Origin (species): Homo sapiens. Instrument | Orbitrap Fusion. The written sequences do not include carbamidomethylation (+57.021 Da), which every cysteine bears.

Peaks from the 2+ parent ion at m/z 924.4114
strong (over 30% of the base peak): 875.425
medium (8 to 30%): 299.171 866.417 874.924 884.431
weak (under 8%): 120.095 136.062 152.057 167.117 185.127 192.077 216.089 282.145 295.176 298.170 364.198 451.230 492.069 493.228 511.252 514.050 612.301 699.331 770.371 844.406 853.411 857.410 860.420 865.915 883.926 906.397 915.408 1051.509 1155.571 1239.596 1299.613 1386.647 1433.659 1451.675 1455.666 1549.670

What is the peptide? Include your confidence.
R(+10)QS(ph)SGSATNVASTPDNR(+10) - probable, 95%

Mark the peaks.
185.127: y1; 299.171: y2; 511.252: y4; 612.301: y5; 699.331: y6; 770.371: y7; 1155.571: y11; 1299.613: y13; 1386.647: y14; 295.176: b2; 1549.670: b15; 167.117: y1-H2O; 282.145: y2-NH3; 1455.666: y15-H3PO4; 364.198: b3-H3PO4; 451.230: b4-H3PO4; 1051.509: b11-H3PO4; 1239.596: b13-H3PO4; 1451.675: b15-H3PO4; 875.425: precursor-H3PO4^2+; 915.408: precursor-H2O^2+

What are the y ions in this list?
y1, y2, y4, y5, y6, y7, y11, y13 and y14.

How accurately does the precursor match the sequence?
+0.5 ppm, based on a calculated m/z of 924.4110.

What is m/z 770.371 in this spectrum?
m/z 770.371 is y7: the last 7 residues (ASTPDNR), charge 1+.